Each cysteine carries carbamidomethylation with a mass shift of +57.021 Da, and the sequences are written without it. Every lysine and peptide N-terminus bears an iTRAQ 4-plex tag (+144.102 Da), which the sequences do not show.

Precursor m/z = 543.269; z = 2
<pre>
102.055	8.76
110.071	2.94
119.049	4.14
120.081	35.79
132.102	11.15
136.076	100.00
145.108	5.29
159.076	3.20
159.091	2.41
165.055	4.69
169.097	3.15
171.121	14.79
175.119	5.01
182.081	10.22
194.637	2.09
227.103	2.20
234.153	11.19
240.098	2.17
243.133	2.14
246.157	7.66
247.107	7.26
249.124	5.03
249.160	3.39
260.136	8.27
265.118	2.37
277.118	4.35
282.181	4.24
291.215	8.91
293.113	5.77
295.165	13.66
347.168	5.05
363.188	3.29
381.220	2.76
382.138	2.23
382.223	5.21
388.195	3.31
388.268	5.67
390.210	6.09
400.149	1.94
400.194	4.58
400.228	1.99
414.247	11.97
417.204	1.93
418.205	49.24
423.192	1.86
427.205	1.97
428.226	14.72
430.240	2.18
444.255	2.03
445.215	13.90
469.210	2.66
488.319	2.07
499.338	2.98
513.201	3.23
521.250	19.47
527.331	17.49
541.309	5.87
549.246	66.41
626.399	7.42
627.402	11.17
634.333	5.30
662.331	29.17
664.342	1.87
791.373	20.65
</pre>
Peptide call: DSAMLEYL, probability 99%
Molecular formula: C45[13C]3H76N9[15N]O16S | Matched intensity: 59% | Protein match: Ezrin (Ezr, P26040) | Location: 185-192 | Protein's organism: Mus musculus | Neutral mass: 1084.523 Da | Residues whose order the peaks leave open: none
Peak assignments:
y1	132.102
y2	295.165
b1	260.136
b2	347.168
b3	418.205
b4	549.246
b5	662.331
b6	791.373
b3-H2O	400.194
a3	390.210
a4	521.250
a5	634.333
int. SA	159.076
int. LE	243.133
int. EY-CO	265.118
int. EY	293.113
int. AMLE	445.215
E immonium	102.055
Y immonium	136.076
tag ion	145.108

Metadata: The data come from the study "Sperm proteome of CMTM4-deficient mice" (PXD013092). Organism: Mus musculus. Pooled sperm proteins reduced with DTT, alkylated with iodoacetamide, trypsin digested overnight, iTRAQ labelled; analysed on a Q Exactive. Sample conditions: material: sperm; itraq mix: Cmtm4 knockout and wild type. The sample was digested using trypsin. These spectra were measured on Q Exactive.